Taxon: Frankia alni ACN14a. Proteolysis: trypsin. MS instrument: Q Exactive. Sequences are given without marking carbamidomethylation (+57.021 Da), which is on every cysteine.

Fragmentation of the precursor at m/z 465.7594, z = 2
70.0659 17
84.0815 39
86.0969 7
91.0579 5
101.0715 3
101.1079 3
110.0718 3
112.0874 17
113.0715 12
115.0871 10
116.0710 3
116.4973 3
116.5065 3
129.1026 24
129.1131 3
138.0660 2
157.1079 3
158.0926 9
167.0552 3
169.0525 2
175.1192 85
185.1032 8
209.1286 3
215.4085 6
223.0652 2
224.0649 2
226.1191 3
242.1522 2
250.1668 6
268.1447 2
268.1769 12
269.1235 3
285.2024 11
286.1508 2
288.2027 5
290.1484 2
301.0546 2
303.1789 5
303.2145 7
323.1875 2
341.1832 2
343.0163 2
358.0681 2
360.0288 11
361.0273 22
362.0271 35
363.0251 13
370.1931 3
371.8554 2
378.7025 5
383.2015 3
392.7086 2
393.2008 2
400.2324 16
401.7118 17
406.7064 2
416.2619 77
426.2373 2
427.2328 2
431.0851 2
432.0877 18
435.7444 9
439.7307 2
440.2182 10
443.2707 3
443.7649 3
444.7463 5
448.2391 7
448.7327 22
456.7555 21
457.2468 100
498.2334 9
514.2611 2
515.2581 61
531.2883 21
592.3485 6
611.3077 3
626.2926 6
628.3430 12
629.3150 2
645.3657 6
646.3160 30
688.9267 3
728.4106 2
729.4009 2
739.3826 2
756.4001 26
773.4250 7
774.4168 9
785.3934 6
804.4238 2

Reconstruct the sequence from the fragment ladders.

For the precursor at m/z 465.7594 in charge state 2+, the neutral mass is 929.504 Da.

y-ion ladder, read starting at the C-terminus, from H2O plus a proton (19.018):
y1 175.1192: +156.1014 = R
y2 303.1789: +128.0597 = Q
y3 416.2619: +113.0830 = L/I
y4 531.2883: +115.0264 = D
y5 646.3160: +115.0277 = D
Gap between the last y ion and the whole peptide (MH+): 284.20 = a gap, perhaps K + R

b ladder as read from the N-terminus, with a proton (1.007) as the base:
b2 285.2024: +284.1951 = a gap, perhaps K + R
b3 400.2324: +115.0300 = D
b4 515.2581: +115.0257 = D
b5 628.3430: +113.0849 = L/I
b6 756.4001: +128.0571 = Q
(MH+ - H2O) less the final b ion: 156.10 = R

Result: (284.1951 Da)DDLQR, incomplete where a mass is shown. Leu and Ile weigh the same, so both are written L.

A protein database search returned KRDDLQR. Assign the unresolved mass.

284.1951: KR, 284.196 by calculation
The whole peptide comes to 929.504 Da, against 929.504 measured.

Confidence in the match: almost certain, 99%
Assignments: y1 (175.1192) | y2 (303.1789) | y3 (416.2619) | y4 (531.2883) | y5 (646.3160) | y6^2+ (401.7118) | b2 (285.2024) | b3 (400.2324) | b4 (515.2581) | b5 (628.3430) | b6 (756.4001) | b6^2+ (378.7025) | y1-H2O (157.1079) | y1-NH3 (158.0926) | y2-NH3 (286.1508) | y4-NH3 (514.2611) | y6-NH3 (785.3934) | y6-H2O^2+ (392.7086) | y6-NH3^2+ (393.2008) | b2-NH3 (268.1769) | b3-NH3 (383.2015) | b4-NH3 (498.2334) | b6-NH3^2+ (370.1931) | a1 (101.1079) | a6 (728.4106) | precursor-H2O^2+ (456.7555) | precursor-NH3^2+ (457.2468) | int. LQ (242.1522) | immonium K-NH3 (84.0815) | immonium L/I (86.0969) | immonium Q (101.0715) | immonium R-NH3 (112.0874) | immonium R (129.1131)